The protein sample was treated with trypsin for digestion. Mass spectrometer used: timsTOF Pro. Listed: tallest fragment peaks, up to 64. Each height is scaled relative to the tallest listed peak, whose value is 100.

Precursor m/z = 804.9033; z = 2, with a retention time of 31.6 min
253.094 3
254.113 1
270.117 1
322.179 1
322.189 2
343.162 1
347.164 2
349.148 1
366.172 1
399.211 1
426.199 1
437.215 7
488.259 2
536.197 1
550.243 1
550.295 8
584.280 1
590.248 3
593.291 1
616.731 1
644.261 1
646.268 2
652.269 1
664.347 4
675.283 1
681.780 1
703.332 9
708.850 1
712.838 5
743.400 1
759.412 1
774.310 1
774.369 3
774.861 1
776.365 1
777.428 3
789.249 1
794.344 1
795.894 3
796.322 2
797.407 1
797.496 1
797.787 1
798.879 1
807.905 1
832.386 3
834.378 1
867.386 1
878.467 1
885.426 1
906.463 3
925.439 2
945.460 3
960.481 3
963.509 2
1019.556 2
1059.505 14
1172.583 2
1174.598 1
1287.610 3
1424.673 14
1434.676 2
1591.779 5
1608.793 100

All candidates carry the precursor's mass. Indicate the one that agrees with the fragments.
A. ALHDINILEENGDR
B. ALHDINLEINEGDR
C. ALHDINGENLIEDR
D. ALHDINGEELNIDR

B, sequence ALHDINLEINEGDR.

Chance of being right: 99%
Ions assigned:
- 322.189: b3
- 343.162: int DIN
- 347.164: y3
- 366.172: int LHD
- 437.215: b4
- 550.295: b5
- 590.248: y5
- 664.347: b6
- 703.332: y6
- 708.850: b13-H2O 2+
- 712.838: y12 2+
- 759.412: b7-H2O
- 777.428: b7
- 795.894: precursor-H2O 2+
- 832.386: y7
- 878.467: a8
- 906.463: b8
- 945.460: y8
- 1019.556: b9
- 1059.505: y9
- 1172.583: y10
- 1287.610: y11
- 1424.673: y12
- 1434.676: b13
- 1608.793: precursor